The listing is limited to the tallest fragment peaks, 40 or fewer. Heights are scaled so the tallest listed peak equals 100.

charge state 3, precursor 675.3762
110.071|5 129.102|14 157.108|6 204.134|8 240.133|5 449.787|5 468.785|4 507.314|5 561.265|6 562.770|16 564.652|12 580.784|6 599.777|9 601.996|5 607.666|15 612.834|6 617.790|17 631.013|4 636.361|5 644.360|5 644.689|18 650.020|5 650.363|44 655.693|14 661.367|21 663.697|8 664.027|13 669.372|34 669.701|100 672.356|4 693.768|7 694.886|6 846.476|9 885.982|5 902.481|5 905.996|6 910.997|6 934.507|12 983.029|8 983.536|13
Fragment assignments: 204.134 y2, 672.356 y6, 694.886 y11²⁺, 885.982 y14²⁺, 934.507 y15²⁺, 507.314 b4, 636.361 b5, 612.834 b9²⁺, 846.476 b13²⁺, 910.997 b14²⁺, 902.481 b14-NH3²⁺, 669.372 p-H2O³⁺, 669.701 p-NH3³⁺
Proposed peptides:
* RPPRERRFEKPLEEKG: 99%
Modified residues: none
Formula: C88H146N30O25
Precursor error: -0.4 ppm
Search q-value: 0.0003
Source protein: SERPINE1 mRNA-binding protein 1 (SERBP1, Q8NC51)
Position in protein: 131-146
Organism: Homo sapiens
Order not shown by the fragments: P3-R4, R6-E9, P11-E13, K15-G16

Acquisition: The sample is from Homo sapiens. The sample: material: tumor tissue; clinical group: clear cell renal cell carcinoma; extract: HLA class II peptides (Tü39 and L243 immunoprecipitation). The workflow contained no protease digestion step. Fragmentation was carried out by HCD, with LTQ Orbitrap as the instrument.